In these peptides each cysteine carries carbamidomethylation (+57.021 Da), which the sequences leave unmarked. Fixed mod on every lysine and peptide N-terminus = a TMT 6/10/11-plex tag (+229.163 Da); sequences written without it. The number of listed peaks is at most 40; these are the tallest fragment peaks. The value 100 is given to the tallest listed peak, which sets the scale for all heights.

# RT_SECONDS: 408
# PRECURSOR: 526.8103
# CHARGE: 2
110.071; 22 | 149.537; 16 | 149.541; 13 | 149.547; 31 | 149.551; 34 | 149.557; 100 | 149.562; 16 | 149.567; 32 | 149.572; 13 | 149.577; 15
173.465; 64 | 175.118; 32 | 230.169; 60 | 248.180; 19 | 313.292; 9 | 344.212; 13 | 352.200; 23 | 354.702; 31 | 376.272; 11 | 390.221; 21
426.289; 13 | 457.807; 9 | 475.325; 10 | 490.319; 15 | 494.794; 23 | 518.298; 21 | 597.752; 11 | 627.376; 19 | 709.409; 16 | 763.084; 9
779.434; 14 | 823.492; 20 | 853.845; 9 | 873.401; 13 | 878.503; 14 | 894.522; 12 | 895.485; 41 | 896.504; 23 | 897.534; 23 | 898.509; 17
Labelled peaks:
  175.118 y1 +R
  709.409 y6
  344.212 b1 +N
  354.702 b4(2+) +HLN
  779.434 b5 +A
  390.221 b5(2+)
  878.503 b6 +V
  518.298 precursor-NH3(2+)
  110.071 immonium H
  230.169 intact tag
Putative IDs:
- NHLNAVR - likely

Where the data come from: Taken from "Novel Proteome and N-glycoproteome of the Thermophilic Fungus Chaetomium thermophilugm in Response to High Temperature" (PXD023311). The sample derives from Thermochaetoides thermophila. Protein digestion was performed with trypsin. Spectra from Q Exactive Plus, fragmentation method HCD.